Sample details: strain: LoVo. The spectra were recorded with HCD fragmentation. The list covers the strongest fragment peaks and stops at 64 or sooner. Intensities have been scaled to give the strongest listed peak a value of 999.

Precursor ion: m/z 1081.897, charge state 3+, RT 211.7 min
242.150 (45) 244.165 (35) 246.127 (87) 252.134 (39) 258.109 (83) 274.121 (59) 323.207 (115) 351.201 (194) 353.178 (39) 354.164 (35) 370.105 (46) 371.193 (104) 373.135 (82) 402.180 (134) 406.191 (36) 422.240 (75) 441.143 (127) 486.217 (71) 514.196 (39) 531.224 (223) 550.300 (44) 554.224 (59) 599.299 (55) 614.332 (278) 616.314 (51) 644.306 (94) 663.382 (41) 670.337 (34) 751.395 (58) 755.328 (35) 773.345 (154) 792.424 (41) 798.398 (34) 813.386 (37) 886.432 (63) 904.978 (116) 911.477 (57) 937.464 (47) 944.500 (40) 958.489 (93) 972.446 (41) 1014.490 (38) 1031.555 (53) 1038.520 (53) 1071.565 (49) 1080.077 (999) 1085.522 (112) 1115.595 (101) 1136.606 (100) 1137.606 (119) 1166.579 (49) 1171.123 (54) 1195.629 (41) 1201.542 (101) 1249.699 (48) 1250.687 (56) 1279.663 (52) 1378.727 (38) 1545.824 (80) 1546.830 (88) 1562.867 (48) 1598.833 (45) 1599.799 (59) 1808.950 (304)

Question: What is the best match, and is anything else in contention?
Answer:
#1 C[Carbamidomethyl]LQEIEIQAPPGVPIGYVIQTWHPC[Carbamidomethyl]LPK (secure, 99%)

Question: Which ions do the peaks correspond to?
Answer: 242.150 (int. LQ), 244.165 (y2), 246.127 (a2), 252.134 (int. PPG), 258.109 (int. QE), 274.121 (b2), 351.201 (int. PPGV), 371.193 (int. LQE), 402.180 (b3), 514.196 (b4-NH3), 531.224 (b4), 614.332 (y5), 616.314 (a5), 644.306 (b5), 751.395 (y6), 773.345 (b6), 886.432 (b7), 904.978 (y15^2), 937.464 (y7), 1014.490 (b8), 1031.555 (y18^2), 1038.520 (y8), 1071.565 (y19-NH3^2), 1080.077 (y19^2), 1085.522 (b9), 1115.595 (y20^2), 1166.579 (y9), 1171.123 (y21-NH3^2), 1279.663 (y10), 1378.727 (y11), 1808.950 (y15)

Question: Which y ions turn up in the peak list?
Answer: y2, y5, y6, y7, y8, y9, y10, y11, y15, y18, y19 and y20.

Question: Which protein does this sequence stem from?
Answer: Phospholipid scramblase 1 (PLSCR1, O15162), residues 189 to 216.

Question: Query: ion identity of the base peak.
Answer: Ion: y19^2. m/z: 1080.077. Corresponds to the last 19 residues (PPGVPIGYVIQTWHPCLPK), charge 2+.

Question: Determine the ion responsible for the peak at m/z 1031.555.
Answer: For m/z 1031.555, the assignment is y18^2: the last 18 residues (PGVPIGYVIQTWHPCLPK), charge 2+.